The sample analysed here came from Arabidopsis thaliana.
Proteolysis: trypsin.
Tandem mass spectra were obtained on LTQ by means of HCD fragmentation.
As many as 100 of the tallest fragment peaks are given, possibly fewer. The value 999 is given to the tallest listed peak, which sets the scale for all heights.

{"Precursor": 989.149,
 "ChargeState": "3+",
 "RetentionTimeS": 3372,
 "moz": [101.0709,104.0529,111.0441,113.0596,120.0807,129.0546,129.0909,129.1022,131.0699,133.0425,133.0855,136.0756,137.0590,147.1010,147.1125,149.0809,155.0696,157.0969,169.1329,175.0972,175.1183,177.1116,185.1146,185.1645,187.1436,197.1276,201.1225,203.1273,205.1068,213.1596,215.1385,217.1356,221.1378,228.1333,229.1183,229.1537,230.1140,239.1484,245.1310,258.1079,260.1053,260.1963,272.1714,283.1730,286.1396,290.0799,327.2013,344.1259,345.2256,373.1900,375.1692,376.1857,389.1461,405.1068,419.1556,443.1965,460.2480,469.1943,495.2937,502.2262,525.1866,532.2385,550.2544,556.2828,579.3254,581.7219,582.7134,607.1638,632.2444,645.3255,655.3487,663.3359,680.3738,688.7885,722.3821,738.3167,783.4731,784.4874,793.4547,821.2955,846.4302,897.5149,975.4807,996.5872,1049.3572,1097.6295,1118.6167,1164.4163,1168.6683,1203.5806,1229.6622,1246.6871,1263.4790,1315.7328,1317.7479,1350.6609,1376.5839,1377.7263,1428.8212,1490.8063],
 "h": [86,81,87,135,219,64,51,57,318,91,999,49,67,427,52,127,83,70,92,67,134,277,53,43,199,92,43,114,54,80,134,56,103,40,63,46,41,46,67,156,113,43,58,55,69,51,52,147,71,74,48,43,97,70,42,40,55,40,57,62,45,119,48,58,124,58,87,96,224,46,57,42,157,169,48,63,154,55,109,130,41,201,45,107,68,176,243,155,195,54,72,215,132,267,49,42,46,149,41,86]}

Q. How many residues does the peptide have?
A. 26 residues.

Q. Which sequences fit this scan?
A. TIC[Carbamidomethyl]EDSDPMDVLVLMQEPVLTGSFLR
Match confidence: 0.99

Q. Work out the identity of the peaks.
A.
175.12  y1
579.33  y5
680.37  y6
793.45  y7
495.29  y9++
1118.62  y10
1246.69  y11
1377.73  y12
1490.81  y13
215.14  b2
375.17  b3
821.30  b7
1164.42  b10
1263.48  b11
1376.58  b12
663.34  y6-NH3
1229.66  y11-NH3
197.13  b2-H2O
187.14  a2
344.13  internal DPM
373.19  internal LMQ
389.15  internal MQE
405.11  internal C[Carbamidomethyl]ED
443.20  internal PMDV
556.28  internal PMDVL
655.35  internal PMDVLV
101.07  imm. Q
104.05  imm. M
120.08  imm. F
133.04  imm. C(cam)

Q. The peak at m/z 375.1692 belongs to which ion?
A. m/z: 375.1692 | Ion: b3 | Description: the first 3 residues (TIC), charge 1+

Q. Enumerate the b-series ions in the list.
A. b2, b3, b7, b10, b11 and b12.

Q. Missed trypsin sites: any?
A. No missed sites.